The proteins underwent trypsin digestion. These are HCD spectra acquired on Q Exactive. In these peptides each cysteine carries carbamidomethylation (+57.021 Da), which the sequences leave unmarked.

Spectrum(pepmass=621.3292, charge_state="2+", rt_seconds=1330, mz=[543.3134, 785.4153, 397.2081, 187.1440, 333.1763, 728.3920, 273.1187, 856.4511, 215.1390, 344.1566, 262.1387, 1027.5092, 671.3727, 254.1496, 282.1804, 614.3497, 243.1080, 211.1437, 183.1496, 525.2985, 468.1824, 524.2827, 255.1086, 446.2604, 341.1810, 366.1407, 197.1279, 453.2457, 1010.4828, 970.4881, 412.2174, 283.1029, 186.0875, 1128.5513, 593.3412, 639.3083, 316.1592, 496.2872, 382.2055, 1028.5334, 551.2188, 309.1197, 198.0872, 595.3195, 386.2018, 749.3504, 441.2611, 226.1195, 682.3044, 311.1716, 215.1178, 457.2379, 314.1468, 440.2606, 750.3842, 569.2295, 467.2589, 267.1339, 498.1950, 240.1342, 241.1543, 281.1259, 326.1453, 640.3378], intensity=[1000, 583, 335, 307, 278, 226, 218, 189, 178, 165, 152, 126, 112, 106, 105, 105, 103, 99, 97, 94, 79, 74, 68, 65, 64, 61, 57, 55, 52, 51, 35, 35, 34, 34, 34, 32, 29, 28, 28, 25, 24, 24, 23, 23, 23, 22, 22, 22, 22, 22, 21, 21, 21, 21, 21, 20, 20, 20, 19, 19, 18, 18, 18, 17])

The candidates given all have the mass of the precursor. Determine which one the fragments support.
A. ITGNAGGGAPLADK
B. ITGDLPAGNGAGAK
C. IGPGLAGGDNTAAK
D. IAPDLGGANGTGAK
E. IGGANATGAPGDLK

Choose A, ITGNAGGGAPLADK. A count of matched b and y ions gives 15 for A, 4 for B, 1 for C, 3 for D and 1 for E.

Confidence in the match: confident
Assignments: 262.1387 y2+, 333.1763 y3+, 446.2604 y4+, 543.3134 y5+, 614.3497 y6+, 671.3727 y7+, 728.3920 y8+, 785.4153 y9+, 856.4511 y10+, 970.4881 y11+, 1027.5092 y12+, 1128.5513 y13+, 215.1390 b2+, 386.2018 b4+, 457.2379 b5+, 525.2985 y5-H2O+, 1010.4828 y12-NH3+, 197.1279 b2-H2O+, 254.1496 b3-H2O+, 187.1440 a2+, 183.1496 PL-CO internal, 186.0875 NA internal, 211.1437 PL internal, 226.1195 GAP internal, 243.1080 GNA internal, 255.1086 TGN-H2O internal, 273.1187 TGN internal, 282.1804 APL internal, 344.1566 TGNA internal, 397.2081 PLAD internal